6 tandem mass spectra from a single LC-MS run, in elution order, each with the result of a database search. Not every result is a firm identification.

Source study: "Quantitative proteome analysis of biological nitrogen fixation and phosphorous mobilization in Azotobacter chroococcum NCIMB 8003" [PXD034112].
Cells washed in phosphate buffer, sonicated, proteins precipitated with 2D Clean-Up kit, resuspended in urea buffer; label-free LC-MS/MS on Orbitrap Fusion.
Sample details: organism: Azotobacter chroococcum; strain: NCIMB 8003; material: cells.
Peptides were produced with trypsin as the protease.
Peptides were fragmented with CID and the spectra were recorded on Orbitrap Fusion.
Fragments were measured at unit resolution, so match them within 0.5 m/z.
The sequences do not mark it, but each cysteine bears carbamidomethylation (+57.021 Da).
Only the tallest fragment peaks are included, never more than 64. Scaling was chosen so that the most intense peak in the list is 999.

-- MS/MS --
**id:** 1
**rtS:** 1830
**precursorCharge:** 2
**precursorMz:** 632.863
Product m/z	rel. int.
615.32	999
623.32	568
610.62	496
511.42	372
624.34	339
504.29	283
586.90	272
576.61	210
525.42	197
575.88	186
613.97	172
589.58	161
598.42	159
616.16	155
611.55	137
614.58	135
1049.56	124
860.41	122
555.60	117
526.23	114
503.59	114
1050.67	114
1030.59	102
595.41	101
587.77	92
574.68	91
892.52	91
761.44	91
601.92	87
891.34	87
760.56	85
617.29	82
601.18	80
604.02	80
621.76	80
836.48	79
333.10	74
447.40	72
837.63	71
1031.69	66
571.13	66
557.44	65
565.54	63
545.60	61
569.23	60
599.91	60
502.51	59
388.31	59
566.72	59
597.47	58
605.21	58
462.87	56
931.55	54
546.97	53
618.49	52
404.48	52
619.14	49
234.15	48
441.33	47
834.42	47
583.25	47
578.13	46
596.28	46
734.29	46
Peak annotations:
y_2	234.15
y_3	333.10
b_5	504.29
y_10++	525.42
y_11++	575.88
b_6-H2O	615.32
b_6-H2O isotope	616.16
precursor-H2O++	623.32
y_7	760.56
b_7	761.44
b_8	860.41
b_9	931.55
b_10	1030.59
y_10	1049.56
What it could be:
- ITSAMEKVAVSK selected as M+1: 0.99

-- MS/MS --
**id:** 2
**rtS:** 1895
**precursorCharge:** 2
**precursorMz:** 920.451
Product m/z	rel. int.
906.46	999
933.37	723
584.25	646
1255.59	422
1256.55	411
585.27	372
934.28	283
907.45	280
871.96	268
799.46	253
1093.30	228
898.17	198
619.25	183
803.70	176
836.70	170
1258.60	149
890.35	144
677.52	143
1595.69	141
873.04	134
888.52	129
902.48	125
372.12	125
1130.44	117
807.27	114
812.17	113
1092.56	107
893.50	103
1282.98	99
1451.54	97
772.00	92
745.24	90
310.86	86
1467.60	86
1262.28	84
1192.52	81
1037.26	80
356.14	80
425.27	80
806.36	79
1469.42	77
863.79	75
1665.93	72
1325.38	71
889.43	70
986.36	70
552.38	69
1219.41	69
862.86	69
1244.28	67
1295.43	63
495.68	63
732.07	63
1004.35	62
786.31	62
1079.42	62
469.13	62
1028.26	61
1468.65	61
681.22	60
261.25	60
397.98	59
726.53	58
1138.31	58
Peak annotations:
b_3	372.12
b_4	469.13
b_5	584.25
y_5	619.25
y_8	906.46
y_8 isotope	907.45
b_8	933.37
b_8 isotope	934.28
y_9-NH3	1004.35
a_10	1079.42
y_10	1092.56
a_11	1192.52
y_11	1255.59
y_11 isotope	1256.55
y_13	1467.60
y_13 isotope	1468.65
y_14	1595.69
What it could be:
- SRQPDYADSSLTQNTR selected as M+1: 0.99

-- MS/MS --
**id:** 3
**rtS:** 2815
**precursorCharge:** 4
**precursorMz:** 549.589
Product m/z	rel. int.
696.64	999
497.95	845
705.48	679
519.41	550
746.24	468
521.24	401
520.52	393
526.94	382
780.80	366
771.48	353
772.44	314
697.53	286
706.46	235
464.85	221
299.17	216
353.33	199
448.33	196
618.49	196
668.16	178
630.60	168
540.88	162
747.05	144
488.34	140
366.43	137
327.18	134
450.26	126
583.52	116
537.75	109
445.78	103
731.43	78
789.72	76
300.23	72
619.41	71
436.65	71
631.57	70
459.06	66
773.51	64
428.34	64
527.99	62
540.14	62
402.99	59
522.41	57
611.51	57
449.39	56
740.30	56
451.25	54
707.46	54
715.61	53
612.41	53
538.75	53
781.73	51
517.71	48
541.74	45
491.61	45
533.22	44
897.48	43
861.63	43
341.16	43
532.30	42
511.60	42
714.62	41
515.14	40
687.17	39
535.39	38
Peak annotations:
y_7++	353.33
b_12+++	445.78
y_4	448.33
b_13+++	464.85
b_14+++	497.95
y_5	519.41
b_15+++	526.94
b_17+++	583.52
b_11++	611.51
y_6	618.49
y_6 isotope	619.41
b_12++	668.16
b_13++	696.64
y_7	705.48
y_7 isotope	706.46
b_14++	746.24
b_15++	789.72
y_9	861.63
What it could be:
- KKPLETVKPAD(me)LGVSVASTLK: 0.55
- KKPLETVK(me)PADLGVSVASTLK: 0.15
- KKPLE(me)TVKPADLGVSVASTLK: 0.10
- other: 0.20
The peaks do not settle the modification site.

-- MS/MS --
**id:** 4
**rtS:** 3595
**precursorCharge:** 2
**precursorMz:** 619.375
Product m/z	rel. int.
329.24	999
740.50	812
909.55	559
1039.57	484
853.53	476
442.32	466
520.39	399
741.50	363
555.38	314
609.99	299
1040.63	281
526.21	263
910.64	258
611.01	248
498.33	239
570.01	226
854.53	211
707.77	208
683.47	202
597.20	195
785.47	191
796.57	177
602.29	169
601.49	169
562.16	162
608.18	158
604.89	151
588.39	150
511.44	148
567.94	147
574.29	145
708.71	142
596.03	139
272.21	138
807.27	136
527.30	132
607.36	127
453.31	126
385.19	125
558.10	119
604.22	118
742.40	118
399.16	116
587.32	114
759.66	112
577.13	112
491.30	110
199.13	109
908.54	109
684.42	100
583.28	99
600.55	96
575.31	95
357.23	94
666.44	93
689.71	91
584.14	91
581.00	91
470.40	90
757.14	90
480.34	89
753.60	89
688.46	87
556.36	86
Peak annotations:
b_2	199.13
y_2	272.21
y_3	329.24
a_4	357.23
b_4	385.19
y_4	442.32
a_5	470.40
b_5-H2O	480.34
b_5	498.33
y_10++	520.39
y_5 or b_6	555.38
y_11++	570.01
y_6-NH3 or b_7-NH3	666.44
y_6	683.47
y_6 isotope	684.42
y_7	740.50
y_7 isotope	741.50
b_8	796.57
y_8	853.53
y_8 isotope	854.53
b_9	909.55
b_9 isotope	910.64
y_10	1039.57
y_10 isotope	1040.63
What it could be:
- VVGQ(deam)LGQILGPR: 0.90

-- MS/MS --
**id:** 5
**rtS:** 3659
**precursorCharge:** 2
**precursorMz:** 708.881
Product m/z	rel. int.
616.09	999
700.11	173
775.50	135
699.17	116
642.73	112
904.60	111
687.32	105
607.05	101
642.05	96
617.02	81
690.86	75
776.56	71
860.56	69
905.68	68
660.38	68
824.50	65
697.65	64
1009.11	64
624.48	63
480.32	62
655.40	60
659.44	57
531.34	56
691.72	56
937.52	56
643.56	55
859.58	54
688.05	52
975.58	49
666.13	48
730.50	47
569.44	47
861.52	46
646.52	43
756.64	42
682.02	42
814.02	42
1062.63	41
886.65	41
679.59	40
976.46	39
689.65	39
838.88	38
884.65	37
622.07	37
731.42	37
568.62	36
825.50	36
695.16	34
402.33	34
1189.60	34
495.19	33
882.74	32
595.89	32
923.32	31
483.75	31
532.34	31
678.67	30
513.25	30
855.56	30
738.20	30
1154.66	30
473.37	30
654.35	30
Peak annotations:
y_4	480.32
b_6-H2O	495.19
b_6	513.25
y_12-H2O++	607.05
y_12++	616.09
precursor-H2O++	700.11
y_7	775.50
y_7 isotope	776.56
y_8	904.60
y_8 isotope	905.68
b_10	937.52
y_9	975.58
y_10	1062.63
What it could be:
- N(deam)APASAEPVVSVFK: 0.98

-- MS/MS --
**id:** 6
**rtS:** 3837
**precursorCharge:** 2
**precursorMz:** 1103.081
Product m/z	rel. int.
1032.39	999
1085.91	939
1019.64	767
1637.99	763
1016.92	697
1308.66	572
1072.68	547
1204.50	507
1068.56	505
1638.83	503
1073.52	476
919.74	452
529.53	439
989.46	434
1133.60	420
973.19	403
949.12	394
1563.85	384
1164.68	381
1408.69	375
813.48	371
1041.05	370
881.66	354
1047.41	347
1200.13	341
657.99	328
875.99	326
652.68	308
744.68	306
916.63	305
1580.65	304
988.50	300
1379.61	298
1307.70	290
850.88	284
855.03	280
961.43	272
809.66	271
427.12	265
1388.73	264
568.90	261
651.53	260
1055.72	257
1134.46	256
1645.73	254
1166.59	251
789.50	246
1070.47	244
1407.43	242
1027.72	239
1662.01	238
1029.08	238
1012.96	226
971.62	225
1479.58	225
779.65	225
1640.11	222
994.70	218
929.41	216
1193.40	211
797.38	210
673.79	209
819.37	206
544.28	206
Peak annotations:
y_5-NH3	544.28
b_9-H2O	779.65
b_9	797.38
y_17++	819.37
y_18++	875.99
y_9	961.43
b_12-NH3	1055.72
b_12	1072.68
y_11	1133.60
y_11 isotope	1134.46
y_13	1307.70
y_14	1408.69
y_15	1479.58
y_16	1580.65
y_17	1637.99
y_17 isotope	1638.83
What it could be:
- QGAVVIGTATSSN(deam)GAESIAETLK: 0.55
- other: 0.45